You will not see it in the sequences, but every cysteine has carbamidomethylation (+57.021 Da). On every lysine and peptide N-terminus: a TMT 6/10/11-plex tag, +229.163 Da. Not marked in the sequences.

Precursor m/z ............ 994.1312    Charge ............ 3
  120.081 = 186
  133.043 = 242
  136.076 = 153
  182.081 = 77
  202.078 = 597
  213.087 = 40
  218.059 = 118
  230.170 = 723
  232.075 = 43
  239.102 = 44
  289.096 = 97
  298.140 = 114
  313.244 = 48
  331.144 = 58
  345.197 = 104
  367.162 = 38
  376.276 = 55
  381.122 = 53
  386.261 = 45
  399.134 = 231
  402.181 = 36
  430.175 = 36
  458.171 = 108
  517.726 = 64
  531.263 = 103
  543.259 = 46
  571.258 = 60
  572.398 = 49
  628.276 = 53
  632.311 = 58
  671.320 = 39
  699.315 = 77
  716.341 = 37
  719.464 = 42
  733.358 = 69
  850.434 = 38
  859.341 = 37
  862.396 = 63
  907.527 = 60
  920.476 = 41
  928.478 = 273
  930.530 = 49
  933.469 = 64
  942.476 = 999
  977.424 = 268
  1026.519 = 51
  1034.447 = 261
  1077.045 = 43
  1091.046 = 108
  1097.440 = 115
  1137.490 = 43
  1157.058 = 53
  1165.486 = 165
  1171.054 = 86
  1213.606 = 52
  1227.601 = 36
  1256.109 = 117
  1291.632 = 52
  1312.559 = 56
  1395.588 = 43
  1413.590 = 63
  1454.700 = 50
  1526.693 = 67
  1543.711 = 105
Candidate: DGETTEDGMFTLKPAECLGACGY, probability 99%
Modified residues: only the fixed ones; Neutral mass: 2979.372 Da; Peptide ends: one end was not made by the enzyme
Annotated peaks:
imm. F	120.08
imm. C(cam)	133.04
imm. Y	136.08
y1	182.08
CG internal	218.06
tag ion	230.17
AC internal	232.08
y2	239.10
GAC internal	289.10
PAE internal	298.14
CLG internal	331.14
b1	345.20
y3-H2O	381.12
y3	399.13
CLGA internal	402.18
PAEC internal	458.17
b3	531.26
PAECL internal	571.26
TLK internal	572.40
PAECLG internal	628.28
b4	632.31
FTLK internal	719.46
b5	733.36
b6	862.40
b13-H2O++	933.47
b13++	942.48
b7	977.42
b15++	1026.52
b8	1034.45
b16++	1091.05
y10	1097.44
a9	1137.49
b9	1165.49
b17++	1171.05
b18++	1227.60
b19++	1256.11
b20++	1291.63
b10	1312.56
b11-H2O	1395.59
b11	1413.59
y11	1454.70
b12	1526.69

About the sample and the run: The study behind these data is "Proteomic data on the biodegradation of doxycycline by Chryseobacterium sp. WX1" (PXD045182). Organism(s): Chryseobacterium sp. P567. A doxycycline-degrading bacterium, Chryseobacterium sp. WX1, was studied to understand the molecular basis of doxycycline degradation. Cells were grown in triplicate in degradation medium with or without doxycycline (50 mg/L) for 24 h, and proteomes were compared by TMT-labelled quantitative proteomics, with the pooled TMT sample fractionated into 14 runs. The sample: strain: WX1; material: cells; time: 24 h; medium: doxycycline degradation medium. Protease used: trypsin. How were the spectra acquired? On Orbitrap Exploris 480, using HCD.